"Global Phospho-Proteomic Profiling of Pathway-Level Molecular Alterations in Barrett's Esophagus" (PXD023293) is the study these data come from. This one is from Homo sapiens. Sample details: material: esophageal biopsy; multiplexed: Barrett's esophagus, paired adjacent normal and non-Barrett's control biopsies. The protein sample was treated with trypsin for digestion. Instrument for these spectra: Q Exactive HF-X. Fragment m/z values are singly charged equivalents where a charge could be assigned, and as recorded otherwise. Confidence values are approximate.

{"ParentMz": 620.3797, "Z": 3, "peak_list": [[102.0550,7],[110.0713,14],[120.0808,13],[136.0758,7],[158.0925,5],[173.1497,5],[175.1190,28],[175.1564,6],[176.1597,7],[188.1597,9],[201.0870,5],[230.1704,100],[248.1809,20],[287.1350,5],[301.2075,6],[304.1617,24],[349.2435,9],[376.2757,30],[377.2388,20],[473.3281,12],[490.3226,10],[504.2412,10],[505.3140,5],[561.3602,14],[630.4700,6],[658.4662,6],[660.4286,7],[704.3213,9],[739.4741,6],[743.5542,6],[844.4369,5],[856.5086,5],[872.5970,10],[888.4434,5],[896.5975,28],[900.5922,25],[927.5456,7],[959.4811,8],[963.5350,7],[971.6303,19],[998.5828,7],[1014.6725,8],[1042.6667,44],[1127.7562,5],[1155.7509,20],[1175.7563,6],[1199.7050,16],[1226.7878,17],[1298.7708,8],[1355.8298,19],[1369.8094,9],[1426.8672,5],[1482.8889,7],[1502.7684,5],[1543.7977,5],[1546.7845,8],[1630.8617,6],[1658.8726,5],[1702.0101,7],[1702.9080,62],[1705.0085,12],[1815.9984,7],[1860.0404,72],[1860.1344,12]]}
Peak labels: 376.2757 y(1) +K(+229.16), 896.5975 y(3) +YK(+229.16), 1199.7050 y(6) +STD, 1298.7708 y(7) +V, 1369.8094 y(8) +A, 1482.8889 y(9) +L, 377.2388 b(1) +(+229.16)-F, 490.3226 b(2) +L, 561.3602 b(3) +A, 660.4286 b(4) +V, 963.5350 b(7) +STD, 349.2435 a(1), 120.0808 immonium F, 136.0758 immonium Y, 230.1704 whole tag
Proposed sequence: (+229.16)-FLAVSTDYK(+229.16)K(+229.16) (prob. 99%)
Mods: a TMT 6/10/11-plex tag on the N-terminus, a TMT 6/10/11-plex tag on K9 and a TMT 6/10/11-plex tag on K10
Calculated mass: 1858.1173 Da
Mass error: -0.0 ppm
Backbone bonds with an ion: 6 of 9
Source protein: NADH dehydrogenase [ubiquinone] 1 alpha subcomplex subunit 4-like 2 (NDUFA4L2, Q9NRX3)
Observed mass: 1858.117 Da
Order not fixed by the main ion series: S5-D7, Y8-K9